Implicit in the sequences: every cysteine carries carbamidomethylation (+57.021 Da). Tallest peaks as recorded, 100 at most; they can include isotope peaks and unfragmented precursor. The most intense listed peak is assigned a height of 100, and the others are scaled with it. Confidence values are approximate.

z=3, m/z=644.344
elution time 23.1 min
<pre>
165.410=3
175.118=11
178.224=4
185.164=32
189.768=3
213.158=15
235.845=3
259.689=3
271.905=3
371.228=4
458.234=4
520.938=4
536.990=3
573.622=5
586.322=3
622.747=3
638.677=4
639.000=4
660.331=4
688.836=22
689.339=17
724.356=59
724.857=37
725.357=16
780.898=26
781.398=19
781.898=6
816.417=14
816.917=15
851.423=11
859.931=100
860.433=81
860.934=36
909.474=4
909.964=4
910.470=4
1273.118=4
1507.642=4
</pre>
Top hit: LVSAIAGGRPMYEKPADR
Match probability: 0.99
Competing matches: none
Modifications: none
Elemental formula: C84H139N25O25S
Monoisotopic mass: 1930.0095 Da
Explained intensity: 91%
Bond coverage: 10 of 17
Source protein: Fatty acid synthase (MSMEI_4637, I7GCU8)
Location: 3041-3058
Protein's organism: Mycolicibacterium smegmatis
Measured neutral mass: 1930.010 Da
Matched peaks: {"175.118": "y1", "458.234": "y4", "586.322": "y5", "660.331": "y11(2+)", "688.836": "y12(2+)", "724.356": "y13(2+)", "780.898": "y14(2+)", "816.417": "y15(2+)", "859.931": "y16(2+)", "573.622": "y16(3+)", "909.474": "y17(2+)", "213.158": "b2", "371.228": "b4", "851.423": "y16-NH3(2+)", "185.164": "a2", "689.339": "y12(2+) iso1", "724.857": "y13(2+) iso1", "725.357": "y13(2+) iso2", "781.398": "y14(2+) iso1", "781.898": "y14(2+) iso2", "816.917": "y15(2+) iso1", "860.433": "y16(2+) iso1", "860.934": "y16(2+) iso2"}

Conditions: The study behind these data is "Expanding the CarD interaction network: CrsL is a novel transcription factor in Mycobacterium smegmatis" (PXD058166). In terms of species, the sample is from Mycolicibacterium smegmatis. Recorded for this sample: material: cells; genotype: ApeB-FLAG; treatment: anhydrotetracycline induction; dose: 10 ng/mL anhydrotetracycline; time: exponential phase (6 h); medium: Middlebrook 7H9 with 0.2% glycerol and 0.05% Tween 80; extract: anti-FLAG immunoprecipitation eluate. Cleavage enzyme: trypsin. Mass spectrometer: Orbitrap Fusion Lumos. Fragmentation method: HCD.